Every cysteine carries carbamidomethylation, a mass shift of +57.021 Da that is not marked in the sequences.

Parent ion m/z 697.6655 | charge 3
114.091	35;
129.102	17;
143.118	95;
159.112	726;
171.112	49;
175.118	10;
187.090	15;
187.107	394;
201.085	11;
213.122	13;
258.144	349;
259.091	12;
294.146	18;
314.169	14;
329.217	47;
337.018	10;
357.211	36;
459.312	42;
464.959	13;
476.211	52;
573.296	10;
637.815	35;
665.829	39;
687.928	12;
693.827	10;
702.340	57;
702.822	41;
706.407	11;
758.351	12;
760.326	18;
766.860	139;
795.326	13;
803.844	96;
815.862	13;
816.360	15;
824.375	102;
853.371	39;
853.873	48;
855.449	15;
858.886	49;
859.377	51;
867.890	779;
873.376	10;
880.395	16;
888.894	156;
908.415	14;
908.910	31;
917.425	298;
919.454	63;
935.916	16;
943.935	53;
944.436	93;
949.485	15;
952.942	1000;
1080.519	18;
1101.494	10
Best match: SVAVSDEEEVEEEAERRK, probability 99%
Modified residues: none
Chemical formula: C84H139N25O37
Theoretical neutral mass: 2089.9764 Da
Error: -0.8 ppm
Bonds covered: 9 of 17
Protein: ATPase MORC2 (MORC2, Q9Y6X9)
Location: 739-756
Precursor neutral mass: 2089.975 Da
Fragment annotation: 129.10 -> y1-H2O; 143.12 -> int. VA-CO; 159.11 -> a2; 171.11 -> int. VA; 187.11 -> b2; 201.09 -> int. EA; 258.14 -> b3; 259.09 -> int. EE; 329.22 -> a4; 357.21 -> b4; 459.31 -> y3; 573.30 -> y9 2+; 637.82 -> y10 2+; 693.83 -> y11-NH3 2+; 702.34 -> y11 2+; 758.35 -> y12-NH3 2+; 766.86 -> y12 2+; 815.86 -> y13-NH3 2+; 816.36 -> y13-NH3 2+ isotope; 824.38 -> y13 2+; 858.89 -> y14-H2O 2+; 859.38 -> y14-NH3 2+; 867.89 -> y14 2+; 908.42 -> y15-H2O 2+; 908.91 -> y15-NH3 2+; 917.43 -> y15 2+; 943.94 -> y16-H2O 2+; 944.44 -> y16-NH3 2+; 952.94 -> y16 2+

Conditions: Sample source (organism): Homo sapiens. Proteolysis was carried out with trypsin. Fragmentation = HCD.